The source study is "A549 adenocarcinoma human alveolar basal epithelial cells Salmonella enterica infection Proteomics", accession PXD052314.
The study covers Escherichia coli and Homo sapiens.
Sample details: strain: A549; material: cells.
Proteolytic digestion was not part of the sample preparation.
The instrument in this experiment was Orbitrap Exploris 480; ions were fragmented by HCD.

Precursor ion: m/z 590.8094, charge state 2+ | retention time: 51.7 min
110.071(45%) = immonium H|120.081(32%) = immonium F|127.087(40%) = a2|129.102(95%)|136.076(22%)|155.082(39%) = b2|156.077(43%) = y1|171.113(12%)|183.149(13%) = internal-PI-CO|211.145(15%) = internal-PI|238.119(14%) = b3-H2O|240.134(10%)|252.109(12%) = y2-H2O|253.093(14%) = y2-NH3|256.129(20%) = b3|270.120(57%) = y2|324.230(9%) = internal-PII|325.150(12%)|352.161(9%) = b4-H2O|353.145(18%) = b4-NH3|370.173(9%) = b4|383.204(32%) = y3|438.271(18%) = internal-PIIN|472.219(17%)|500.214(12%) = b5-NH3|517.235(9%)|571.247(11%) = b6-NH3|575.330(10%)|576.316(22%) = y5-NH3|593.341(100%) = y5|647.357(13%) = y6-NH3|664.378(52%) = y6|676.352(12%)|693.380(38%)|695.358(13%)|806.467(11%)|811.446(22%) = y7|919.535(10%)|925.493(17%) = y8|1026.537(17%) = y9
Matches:
1. GPTNFAPIINH (prob. 99%)
Mods: none | Calculated mass: 1179.6037 Da | Precursor error: +0.5 ppm | Cleavages seen: 8 of 10 | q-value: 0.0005 | Species: Homo sapiens | Observed mass: 1179.604 Da | Stretches of unproven order: G1-P2, P7-I8